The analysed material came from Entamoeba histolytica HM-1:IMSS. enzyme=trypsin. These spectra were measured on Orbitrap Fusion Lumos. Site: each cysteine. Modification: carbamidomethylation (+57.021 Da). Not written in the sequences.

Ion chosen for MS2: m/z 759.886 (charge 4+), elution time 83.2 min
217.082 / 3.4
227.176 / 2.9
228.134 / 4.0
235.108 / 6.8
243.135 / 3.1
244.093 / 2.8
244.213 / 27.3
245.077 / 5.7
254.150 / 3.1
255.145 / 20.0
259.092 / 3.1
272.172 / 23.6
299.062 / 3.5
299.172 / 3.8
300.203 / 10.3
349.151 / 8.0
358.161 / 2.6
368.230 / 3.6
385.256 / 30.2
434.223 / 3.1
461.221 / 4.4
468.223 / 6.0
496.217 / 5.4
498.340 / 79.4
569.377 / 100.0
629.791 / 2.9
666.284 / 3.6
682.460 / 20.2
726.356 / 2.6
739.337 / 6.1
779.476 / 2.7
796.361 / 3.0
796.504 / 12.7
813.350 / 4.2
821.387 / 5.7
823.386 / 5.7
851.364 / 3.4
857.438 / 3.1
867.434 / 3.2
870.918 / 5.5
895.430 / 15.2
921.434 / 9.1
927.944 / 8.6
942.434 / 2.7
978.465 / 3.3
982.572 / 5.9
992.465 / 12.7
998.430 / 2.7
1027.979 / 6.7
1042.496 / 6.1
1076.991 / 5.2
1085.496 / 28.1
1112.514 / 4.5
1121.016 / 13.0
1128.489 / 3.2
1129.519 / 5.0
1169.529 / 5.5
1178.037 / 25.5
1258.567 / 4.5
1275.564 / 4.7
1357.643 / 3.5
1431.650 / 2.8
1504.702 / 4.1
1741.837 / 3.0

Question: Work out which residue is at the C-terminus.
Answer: The residue is arginine (R).

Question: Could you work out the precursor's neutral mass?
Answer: 3035.515 Da [(m/z − 1.00728) × 4].

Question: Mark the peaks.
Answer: 272.17: y2 +PR, 385.26: y3 +L, 498.34: y4 +L, 569.38: y5 +A, 682.46: y6 +L, 796.50: y7 +N, 982.57: y9 +DA, 235.11: b2 +FS, 349.15: b3 +N, 496.22: b4 +F, 739.34: b6 +KD, 796.36: b7 +G, 895.43: b8 +V, 1042.50: b9 +F, 1258.57: b11 +SE, 629.79: b11(2+), 1357.64: b12 +V, 1504.70: b13 +F, 821.39: b14(2+) +H, 870.92: b15(2+) +V, 927.94: b16(2+) +N, 992.47: b17(2+) +E, 1027.98: b18(2+) +A, 1085.50: b19(2+) +D, 1121.02: b20(2+) +A, 1178.04: b21(2+) +N, 823.39: b22(3+) +L, 255.15: y2-NH3, 368.23: y3-NH3, 779.48: y7-NH3, 1112.51: b10-NH3, 1076.99: b19-NH3(2+), 1169.53: b21-NH3(2+), 468.22: a4, 867.43: a8, 217.08: internal SE, 227.18: internal LL, 228.13: internal NL, 244.09: internal NE, 299.17: internal ANL

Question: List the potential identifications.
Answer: FSNFKDGVFSEVFHVNEADANLALLPR (confident)

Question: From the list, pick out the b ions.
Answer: b2, b3, b4, b6, b7, b8, b9, b11, b12, b13, b14, b15, b16, b17, b18, b19, b20, b21 and b22.

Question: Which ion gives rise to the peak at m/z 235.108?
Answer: The ion b2 accounts for m/z 235.108: the first 2 residues (FS), charge 1+.